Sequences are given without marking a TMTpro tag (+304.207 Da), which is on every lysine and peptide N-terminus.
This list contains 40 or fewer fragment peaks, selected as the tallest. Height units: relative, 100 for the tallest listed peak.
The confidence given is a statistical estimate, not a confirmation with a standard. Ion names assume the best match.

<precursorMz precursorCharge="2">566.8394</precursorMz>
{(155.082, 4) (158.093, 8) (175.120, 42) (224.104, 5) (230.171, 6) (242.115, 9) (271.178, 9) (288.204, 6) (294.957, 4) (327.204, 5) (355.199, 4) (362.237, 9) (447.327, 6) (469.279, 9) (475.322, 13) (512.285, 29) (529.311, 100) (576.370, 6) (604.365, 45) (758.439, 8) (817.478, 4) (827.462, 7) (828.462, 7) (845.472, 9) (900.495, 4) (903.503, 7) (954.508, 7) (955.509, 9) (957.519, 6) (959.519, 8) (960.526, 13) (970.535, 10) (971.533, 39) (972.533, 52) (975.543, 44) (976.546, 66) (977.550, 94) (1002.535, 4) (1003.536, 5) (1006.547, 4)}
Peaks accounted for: int. PG at 155.082; y1-NH3+ at 158.093; y1+ at 175.120; int. PGS-H2O at 224.104; int. PGS at 242.115; y2-NH3+ at 271.178; y2+ at 288.204; int. PGSL at 355.199; b1+ at 362.237; a2+ at 447.327; b2+ at 475.322; y5-NH3+ at 512.285; y5+ at 529.311; a3+ at 576.370; b3+ at 604.365; b5+ at 758.439; a6+ at 817.478; b6-H2O+ at 827.462; b6-H2O+ 13C at 828.462; b6+ at 845.472
Hits:
1. GIEPGSLR, high, 99%
Mods: only the fixed ones | Calculated monoisotopic mass: 1131.6573 Da | Precursor error: +6.2 ppm | Matched intensity: 45% | Bond coverage: 6 of 7 | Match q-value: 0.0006 | Protein match: Ras GTPase-activating protein 1 (Rasa1, E9PYG6) | Organism: Mus musculus | Measured neutral mass: 1131.664 Da | Order not shown by the fragments: P4-G5

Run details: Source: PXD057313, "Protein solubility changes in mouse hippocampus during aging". The sample was prepared from Mus musculus. Conditions of this sample: run type: fraction series; material: hippocampus; fraction: 34. Peptides were produced with trypsin as the protease. Recorded with HCD fragmentation (instrument: Orbitrap Exploris 480).